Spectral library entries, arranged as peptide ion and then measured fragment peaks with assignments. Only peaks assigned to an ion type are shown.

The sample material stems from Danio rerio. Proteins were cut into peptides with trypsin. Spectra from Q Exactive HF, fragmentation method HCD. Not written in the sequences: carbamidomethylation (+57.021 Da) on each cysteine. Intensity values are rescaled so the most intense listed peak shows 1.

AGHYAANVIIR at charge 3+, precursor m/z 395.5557
-----
(175.119 1.00) "y1"
(288.203 0.79) "y2"
(401.287 0.71) "y3"
(685.306 0.25) "b7"
(136.076 0.24) "imm(Y)"
(110.072 0.23) "imm(H)"
(500.357 0.22) "y4"
(500.227 0.16) "b5"
(158.093 0.15) "y1-NH3"
(571.267 0.14) "b6"
(429.190 0.13) "b4"
(266.126 0.13) "b3"
-----
Match probability: 0.99

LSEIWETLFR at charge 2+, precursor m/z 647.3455
-----
(851.443 1.00) "y6"
(120.081 0.33) "imm(F)"
(312.155 0.33) "b3-H2O"
(964.529 0.31) "y7"
(665.366 0.31) "y5"
(201.124 0.24) "b2"
(330.167 0.24) "b3"
(536.320 0.21) "y4"
(1093.568 0.21) "y8"
(1180.597 0.21) "y9"
(183.113 0.19) "b2-H2O"
(173.129 0.13) "a2"
(159.092 0.13) "imm(W)"
(175.119 0.13) "y1"
(215.140 0.11) "internal TL"
(217.082 0.09) "internal SE"
(197.129 0.07) "internal TL-H2O"
(435.268 0.07) "y3"
(199.072 0.05) "internal SE-H2O"
(322.189 0.05) "y2"
(243.135 0.04) "internal EI"
(233.165 0.04) "internal LF-CO"
(740.357 0.04) "b6-H2O"
(261.159 0.04) "internal LF"
-----
Match probability: 0.99